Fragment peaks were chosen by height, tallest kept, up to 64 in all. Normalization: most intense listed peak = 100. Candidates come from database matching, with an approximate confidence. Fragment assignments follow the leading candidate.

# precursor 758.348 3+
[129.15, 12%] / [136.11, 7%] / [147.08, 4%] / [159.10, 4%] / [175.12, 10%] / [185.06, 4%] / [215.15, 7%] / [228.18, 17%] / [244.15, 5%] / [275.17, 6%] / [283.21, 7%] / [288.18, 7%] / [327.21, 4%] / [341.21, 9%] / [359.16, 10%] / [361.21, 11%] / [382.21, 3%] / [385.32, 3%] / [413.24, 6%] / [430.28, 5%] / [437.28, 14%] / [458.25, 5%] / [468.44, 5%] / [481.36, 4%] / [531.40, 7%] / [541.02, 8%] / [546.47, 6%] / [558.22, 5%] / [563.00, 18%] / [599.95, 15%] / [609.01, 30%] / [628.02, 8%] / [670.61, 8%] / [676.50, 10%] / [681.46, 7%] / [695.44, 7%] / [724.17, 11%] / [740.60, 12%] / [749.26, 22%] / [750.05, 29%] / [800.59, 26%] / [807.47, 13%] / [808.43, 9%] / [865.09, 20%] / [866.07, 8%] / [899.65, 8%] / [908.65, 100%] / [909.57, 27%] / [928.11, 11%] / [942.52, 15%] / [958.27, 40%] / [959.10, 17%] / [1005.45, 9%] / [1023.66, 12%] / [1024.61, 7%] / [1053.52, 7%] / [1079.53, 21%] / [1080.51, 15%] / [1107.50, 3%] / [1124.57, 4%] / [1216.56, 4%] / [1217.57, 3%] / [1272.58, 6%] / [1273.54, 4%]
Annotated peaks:
y1 +R	175.12
y3 +GE	361.21
y11	1124.57
y11^2+	563.00
y13^2+ +SQ	670.61
y15^2+ +ME	800.59
y16^2+ +E	865.09
y17^2+ +S	908.65
y18^2+ +V	958.27
y19^2+ +M	1023.66
b3 +GGL	228.18
b4 +M	359.16
y11-NH3	1107.50
b4-H2O	341.21
a5	430.28
b18^2+ or y17-H2O^2+	899.65
Candidates, best first: {"GGLMVSEMESQPPSRGPGDGER": "99%"}
PTMs: none
Molecular formula: C91H149N29O35S2
Calculated monoisotopic mass: 2272.0212 Da
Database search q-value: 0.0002
Residues whose order the peaks leave open: G1-L3, M8-E9, S10-Q11, P12-D19, G20-E21

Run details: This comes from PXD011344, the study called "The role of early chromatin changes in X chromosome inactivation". Sample source (organism): Mus musculus. Peptides were generated by digestion with trypsin. Mass spectrometer Orbitrap Fusion, fragmentation HCD. Fragments were measured at unit resolution, so match them within 0.5 m/z.